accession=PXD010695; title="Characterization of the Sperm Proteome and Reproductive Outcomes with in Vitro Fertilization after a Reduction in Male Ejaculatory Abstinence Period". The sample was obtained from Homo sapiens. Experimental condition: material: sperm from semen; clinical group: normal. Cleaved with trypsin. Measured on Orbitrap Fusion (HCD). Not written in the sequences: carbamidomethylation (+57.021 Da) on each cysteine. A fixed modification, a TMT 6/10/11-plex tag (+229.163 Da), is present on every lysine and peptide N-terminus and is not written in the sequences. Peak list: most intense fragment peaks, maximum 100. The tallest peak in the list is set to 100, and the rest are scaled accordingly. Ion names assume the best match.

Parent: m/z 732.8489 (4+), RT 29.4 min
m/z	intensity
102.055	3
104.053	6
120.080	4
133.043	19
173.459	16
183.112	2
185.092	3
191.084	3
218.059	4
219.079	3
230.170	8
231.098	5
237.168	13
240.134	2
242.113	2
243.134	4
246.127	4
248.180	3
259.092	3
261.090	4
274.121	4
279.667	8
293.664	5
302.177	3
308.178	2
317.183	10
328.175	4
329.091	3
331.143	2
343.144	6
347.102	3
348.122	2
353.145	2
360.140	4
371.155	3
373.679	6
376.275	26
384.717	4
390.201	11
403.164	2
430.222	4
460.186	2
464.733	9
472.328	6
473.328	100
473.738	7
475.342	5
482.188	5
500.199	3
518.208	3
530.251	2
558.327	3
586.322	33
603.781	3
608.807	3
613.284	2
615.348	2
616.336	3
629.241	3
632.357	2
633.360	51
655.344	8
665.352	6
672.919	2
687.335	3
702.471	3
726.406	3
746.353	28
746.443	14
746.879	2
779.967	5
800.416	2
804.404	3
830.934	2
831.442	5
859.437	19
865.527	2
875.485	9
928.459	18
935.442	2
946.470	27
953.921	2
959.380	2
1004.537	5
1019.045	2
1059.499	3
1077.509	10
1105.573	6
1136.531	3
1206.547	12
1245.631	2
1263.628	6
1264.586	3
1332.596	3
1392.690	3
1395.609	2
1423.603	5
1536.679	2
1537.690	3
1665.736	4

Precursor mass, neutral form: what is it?
Evaluating 4 × (m/z − 1.00728) gives 2927.366 Da.

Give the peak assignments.
immonium E: 102.055
immonium M: 104.053
immonium C(cam): 133.043
int. SM-CO: 191.084
int. GC: 218.059
int. SM: 219.079
intact tag: 230.170
int. TE: 231.098
y2++: 237.168
int. LE: 243.134
int. CL-CO: 246.127
int. EE: 259.092
int. ME: 261.090
int. CL: 274.121
y3++: 317.183
int. EGC-H2O: 329.091
int. GCL: 331.143
int. EGC: 347.102
int. SME: 348.122
int. TEE: 360.140
y1: 376.275
b1: 390.201
int. CLE: 403.164
int. EGCL: 460.186
y2: 473.328
a3: 558.327
b3: 586.322
y3-H2O: 615.348
y3-NH3: 616.336
y3: 633.360
b4: 746.353
y4: 746.443
a5: 831.442
b5: 859.437
y5: 875.485
b6-H2O: 928.459
b6: 946.470
y6: 1004.537
b7-H2O: 1059.499
b7: 1077.509
y7: 1105.573
b8: 1206.547
y9-H2O: 1245.631
y10: 1392.690
a10: 1395.609
b10: 1423.603
b11: 1536.679
b11 isotope: 1537.690
b12: 1665.736

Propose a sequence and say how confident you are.
CPVCLSMEGCLEGTTEEICPK
Conf.: 99%

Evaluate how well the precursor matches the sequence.
The calculated m/z comes out at 732.8476, for an error of +1.8 ppm.

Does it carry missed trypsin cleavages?
Zero.

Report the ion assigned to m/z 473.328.
At m/z 473.328: y2, corresponding to the last 2 residues (PK), charge 1+.

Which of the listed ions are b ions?
b1, b3, b4, b5, b6, b7, b8, b10, b11 and b12.